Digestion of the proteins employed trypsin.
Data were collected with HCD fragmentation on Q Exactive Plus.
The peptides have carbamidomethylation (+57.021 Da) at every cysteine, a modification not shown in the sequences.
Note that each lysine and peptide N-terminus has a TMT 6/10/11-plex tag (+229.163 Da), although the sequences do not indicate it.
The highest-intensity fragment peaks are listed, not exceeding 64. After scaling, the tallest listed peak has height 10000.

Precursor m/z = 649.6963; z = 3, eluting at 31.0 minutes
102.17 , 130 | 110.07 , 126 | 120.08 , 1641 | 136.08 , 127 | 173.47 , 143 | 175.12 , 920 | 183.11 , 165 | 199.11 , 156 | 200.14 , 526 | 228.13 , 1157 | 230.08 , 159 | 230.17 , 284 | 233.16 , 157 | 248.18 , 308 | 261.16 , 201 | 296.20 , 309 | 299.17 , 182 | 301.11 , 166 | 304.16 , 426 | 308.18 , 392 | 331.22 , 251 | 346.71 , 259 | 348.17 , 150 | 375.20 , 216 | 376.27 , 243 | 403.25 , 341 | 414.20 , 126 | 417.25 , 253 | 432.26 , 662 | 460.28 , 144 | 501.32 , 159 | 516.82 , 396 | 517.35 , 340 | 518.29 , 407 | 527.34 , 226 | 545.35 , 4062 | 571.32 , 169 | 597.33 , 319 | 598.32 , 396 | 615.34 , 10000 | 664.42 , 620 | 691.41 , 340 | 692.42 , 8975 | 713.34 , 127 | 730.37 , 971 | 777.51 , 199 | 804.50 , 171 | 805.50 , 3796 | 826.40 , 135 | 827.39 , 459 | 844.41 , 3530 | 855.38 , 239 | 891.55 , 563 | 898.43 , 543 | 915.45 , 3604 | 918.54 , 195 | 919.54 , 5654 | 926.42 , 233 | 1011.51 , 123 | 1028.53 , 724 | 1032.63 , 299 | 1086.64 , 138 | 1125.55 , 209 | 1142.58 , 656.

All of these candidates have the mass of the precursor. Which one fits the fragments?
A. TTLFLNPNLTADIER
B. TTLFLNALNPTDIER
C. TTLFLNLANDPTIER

C, TTLFLNLANDPTIER.

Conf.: 0.99
Fragment annotation:
120.08: immonium F
175.12: y1
199.11: internal PT
200.14: internal LN-CO
228.13: internal LN
230.08: internal ND
230.17: tag ion
233.16: internal LF-CO
261.16: internal LF
299.17: y5-H2O++
301.11: internal AND
304.16: y2
308.18: y5++
331.22: b1
375.20: internal FLN
414.20: y7-NH3++
417.25: y3
432.26: b2
517.35: a3
518.29: y4
527.34: b3-H2O
545.35: b3
597.33: y5-H2O
598.32: y5-NH3
615.34: y5
664.42: a4
692.42: b4
713.34: y6-NH3
730.37: y6
777.51: a5
805.50: b5
826.40: y7-H2O
827.39: y7-NH3
844.41: y7
891.55: a6
898.43: y8-NH3
915.45: y8
919.54: b6
1011.51: y9-NH3
1028.53: y9
1032.63: b7
1086.64: b8-NH3
1125.55: y10-NH3
1142.58: y10